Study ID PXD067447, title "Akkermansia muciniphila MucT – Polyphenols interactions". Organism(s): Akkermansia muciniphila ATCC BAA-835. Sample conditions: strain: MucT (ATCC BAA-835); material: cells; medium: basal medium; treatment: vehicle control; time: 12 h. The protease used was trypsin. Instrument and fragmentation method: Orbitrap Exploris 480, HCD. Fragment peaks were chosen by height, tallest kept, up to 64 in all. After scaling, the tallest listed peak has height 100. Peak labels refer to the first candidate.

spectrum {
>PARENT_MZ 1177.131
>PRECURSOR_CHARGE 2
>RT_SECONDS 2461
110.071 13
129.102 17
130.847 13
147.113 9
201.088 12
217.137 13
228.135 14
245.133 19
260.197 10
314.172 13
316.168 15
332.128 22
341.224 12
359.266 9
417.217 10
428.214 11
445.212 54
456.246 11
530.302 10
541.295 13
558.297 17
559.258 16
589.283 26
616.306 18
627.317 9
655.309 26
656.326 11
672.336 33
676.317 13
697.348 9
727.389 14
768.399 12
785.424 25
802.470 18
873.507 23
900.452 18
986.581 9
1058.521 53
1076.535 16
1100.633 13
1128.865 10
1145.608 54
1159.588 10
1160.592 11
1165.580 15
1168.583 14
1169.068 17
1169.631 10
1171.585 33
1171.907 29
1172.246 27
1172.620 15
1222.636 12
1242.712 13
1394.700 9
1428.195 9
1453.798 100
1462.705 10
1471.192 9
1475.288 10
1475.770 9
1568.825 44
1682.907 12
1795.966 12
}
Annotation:
m/z 147.113: y1
m/z 260.197: y2
m/z 359.266: y3
m/z 802.470: y7
m/z 873.507: y8
m/z 986.581: y9
m/z 1100.633: y10
m/z 1242.712: y12
m/z 1453.798: y14
m/z 1568.825: y15
m/z 1795.966: y17
m/z 245.133: b2
m/z 316.168: b3
m/z 445.212: b4
m/z 558.297: b5
m/z 672.336: b6
m/z 785.424: b7
m/z 900.452: b8
m/z 129.102: y1-H2O
m/z 655.309: b6-NH3
m/z 768.399: b7-NH3
m/z 217.137: a2
m/z 417.217: a4
m/z 530.302: a5
m/z 201.088: internal-AE
m/z 228.135: internal-LN
m/z 314.172: internal-AEL
m/z 332.128: internal-MAE
m/z 428.214: internal-AELN
m/z 456.246: internal-LNID
ID: IMAELNIDPNAANLANESLVLK
Assignment confidence: high, 99%
Also possible: none in contention
Mods: none; Molecular formula: C102H173N27O34S; Calculated monoisotopic mass: 2352.2359 Da; Intensity explained: 52%; Cleavages seen: 15 of 21; From protein: non-specific protein-tyrosine kinase (Amuc_2078, B2UPB6); Location: 80-101; Taxon: Akkermansia muciniphila; Precursor neutral mass: 2352.247 Da; Residues whose order the peaks leave open: I1-M2, P9-N10, N16-L19